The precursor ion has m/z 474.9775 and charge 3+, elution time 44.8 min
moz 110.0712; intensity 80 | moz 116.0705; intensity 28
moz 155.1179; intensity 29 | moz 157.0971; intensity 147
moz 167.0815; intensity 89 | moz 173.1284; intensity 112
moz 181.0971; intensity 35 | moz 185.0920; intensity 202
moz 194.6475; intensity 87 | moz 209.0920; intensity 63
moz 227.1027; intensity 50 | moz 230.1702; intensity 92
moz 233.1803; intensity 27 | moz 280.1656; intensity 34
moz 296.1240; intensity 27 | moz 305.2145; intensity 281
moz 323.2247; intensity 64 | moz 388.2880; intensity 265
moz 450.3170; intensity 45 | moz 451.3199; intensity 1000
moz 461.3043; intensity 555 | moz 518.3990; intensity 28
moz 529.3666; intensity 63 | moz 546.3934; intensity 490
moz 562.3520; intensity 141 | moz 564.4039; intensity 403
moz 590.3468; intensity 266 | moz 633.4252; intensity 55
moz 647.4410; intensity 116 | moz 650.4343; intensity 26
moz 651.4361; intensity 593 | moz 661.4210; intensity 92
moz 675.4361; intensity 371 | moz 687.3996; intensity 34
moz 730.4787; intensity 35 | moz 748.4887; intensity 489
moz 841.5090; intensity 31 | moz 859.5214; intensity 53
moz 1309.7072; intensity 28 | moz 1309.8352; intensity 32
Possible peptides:
  LK(tmtpro)EPSIK(tmtpro) 75%
  LK(tmtpro)EPSLK(tmtpro) 25%
These differ only by I and L, which have the same mass.
Identified fragments, assuming the first:
moz 110.0712; intensity 80; ann ? | moz 116.0705; intensity 28; ann ?
moz 155.1179; intensity 29; ann ? | moz 157.0971; intensity 147; ann int(PS-CO)
moz 167.0815; intensity 89; ann int(PS-H2O) | moz 173.1284; intensity 112; ann ?
moz 181.0971; intensity 35; ann ? | moz 185.0920; intensity 202; ann int(PS)
moz 194.6475; intensity 87; ann ? | moz 209.0920; intensity 63; ann int(EP-H2O)
moz 227.1027; intensity 50; ann int(EP) | moz 230.1702; intensity 92; ann ?
moz 233.1803; intensity 27; ann ? | moz 280.1656; intensity 34; ann ?
moz 296.1240; intensity 27; ann ? | moz 305.2145; intensity 281; ann intact tag
moz 323.2247; intensity 64; ann ? | moz 388.2880; intensity 265; ann ?
moz 450.3170; intensity 45; ann ? | moz 451.3199; intensity 1000; ann y1
moz 461.3043; intensity 555; ann ? | moz 518.3990; intensity 28; ann a2
moz 529.3666; intensity 63; ann b2-NH3 | moz 546.3934; intensity 490; ann b2
moz 562.3520; intensity 141; ann int(K(tmtpro)E) | moz 564.4039; intensity 403; ann y2
moz 590.3468; intensity 266; ann ? | moz 633.4252; intensity 55; ann y3-H2O
moz 647.4410; intensity 116; ann a3 | moz 650.4343; intensity 26; ann ?
moz 651.4361; intensity 593; ann y3 | moz 661.4210; intensity 92; ann ?
moz 675.4361; intensity 371; ann b3 | moz 687.3996; intensity 34; ann ?
moz 730.4787; intensity 35; ann y4-H2O | moz 748.4887; intensity 489; ann y4
moz 841.5090; intensity 31; ann b5-H2O | moz 859.5214; intensity 53; ann b5
moz 1309.7072; intensity 28; ann ? | moz 1309.8352; intensity 32; ann y6

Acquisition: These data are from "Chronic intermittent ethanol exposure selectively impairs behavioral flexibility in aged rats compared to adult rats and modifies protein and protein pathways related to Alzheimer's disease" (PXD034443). The biological material was derived from Rattus norvegicus. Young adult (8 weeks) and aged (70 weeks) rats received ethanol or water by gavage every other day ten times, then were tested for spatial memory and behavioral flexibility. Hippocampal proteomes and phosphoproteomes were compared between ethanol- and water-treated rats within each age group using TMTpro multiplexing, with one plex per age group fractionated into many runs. Digestion protease: trypsin. Measurements were performed with Q Exactive HF as the instrument.